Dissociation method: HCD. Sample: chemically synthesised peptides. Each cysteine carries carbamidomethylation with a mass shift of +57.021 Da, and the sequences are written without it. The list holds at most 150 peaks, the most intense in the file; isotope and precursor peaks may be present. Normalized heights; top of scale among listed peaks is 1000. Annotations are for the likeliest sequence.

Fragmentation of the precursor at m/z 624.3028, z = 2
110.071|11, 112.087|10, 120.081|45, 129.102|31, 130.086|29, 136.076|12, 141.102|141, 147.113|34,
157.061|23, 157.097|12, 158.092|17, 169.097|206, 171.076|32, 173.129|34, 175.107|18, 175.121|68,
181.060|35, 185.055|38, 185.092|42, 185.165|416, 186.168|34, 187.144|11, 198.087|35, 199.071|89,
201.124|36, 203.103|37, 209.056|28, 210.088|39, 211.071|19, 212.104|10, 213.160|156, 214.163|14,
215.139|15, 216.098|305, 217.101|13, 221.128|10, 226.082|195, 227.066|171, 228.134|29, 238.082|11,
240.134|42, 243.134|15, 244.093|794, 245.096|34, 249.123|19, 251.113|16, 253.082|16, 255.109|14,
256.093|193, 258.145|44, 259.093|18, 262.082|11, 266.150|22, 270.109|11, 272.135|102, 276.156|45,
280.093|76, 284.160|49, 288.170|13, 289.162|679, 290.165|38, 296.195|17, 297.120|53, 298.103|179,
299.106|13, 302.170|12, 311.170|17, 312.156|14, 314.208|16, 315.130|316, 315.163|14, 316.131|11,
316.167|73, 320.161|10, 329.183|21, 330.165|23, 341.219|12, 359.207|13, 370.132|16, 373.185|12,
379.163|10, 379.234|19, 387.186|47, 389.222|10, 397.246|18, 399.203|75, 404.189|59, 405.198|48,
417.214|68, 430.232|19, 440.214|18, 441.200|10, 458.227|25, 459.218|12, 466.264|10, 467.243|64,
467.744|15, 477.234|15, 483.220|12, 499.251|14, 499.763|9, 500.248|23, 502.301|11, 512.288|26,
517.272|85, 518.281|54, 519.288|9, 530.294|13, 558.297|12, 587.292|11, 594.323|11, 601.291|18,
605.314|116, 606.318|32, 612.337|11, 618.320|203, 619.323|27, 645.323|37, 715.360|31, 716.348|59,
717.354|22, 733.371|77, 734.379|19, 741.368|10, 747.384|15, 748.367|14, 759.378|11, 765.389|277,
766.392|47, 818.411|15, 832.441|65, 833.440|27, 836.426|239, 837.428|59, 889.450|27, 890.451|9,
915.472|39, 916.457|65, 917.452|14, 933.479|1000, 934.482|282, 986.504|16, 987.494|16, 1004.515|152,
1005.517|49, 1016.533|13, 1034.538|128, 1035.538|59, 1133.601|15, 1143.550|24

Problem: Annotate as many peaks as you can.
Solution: 175.121: y1, 289.162: y2, 404.189: y3, 517.272: y4, 618.320: y5, 765.389: y6, 836.426: y7, 933.479: y8, 467.243: y8++, 1004.515: y9, 244.093: b2, 315.130: b3, 483.220: b5, 158.092: y1-NH3, 272.135: y2-NH3, 500.248: y4-NH3, 601.291: y5-NH3, 747.384: y6-H2O, 748.367: y6-NH3, 818.411: y7-H2O, 915.472: y8-H2O, 916.457: y8-NH3, 986.504: y9-H2O, 987.494: y9-NH3, 226.082: b2-H2O, 227.066: b2-NH3, 297.120: b3-H2O, 298.103: b3-NH3, 216.098: a2, 141.102: int. AP-CO, 169.097: int. AP, 187.144: int. TI-CO, 215.139: int. TI, 221.128: int. FT-CO, 240.134: int. APA, 249.123: int. FT, 312.156: int. TID-H2O, 316.167: int. PAF, 320.161: int. AFT, 330.165: int. TID, 417.214: int. PAFT, 477.234: int. FTID, 530.294: int. PAFTI, 645.323: int. PAFTID, 112.087: Imm-R-NH3, 120.081: Imm-F, 217.101: a2 isotope, 245.096: b2 isotope, 290.165: y2 isotope, 299.106: b3-NH3 isotope, 316.131: b3 isotope, 467.744: y8++ isotope, 619.323: y5 isotope, 766.392: y6 isotope, 837.428: y7 isotope, 917.452: y8-NH3 isotope, 934.482: y8 isotope, 1005.517: y9 isotope

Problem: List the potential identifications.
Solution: NEAPAFTIDNR (99%)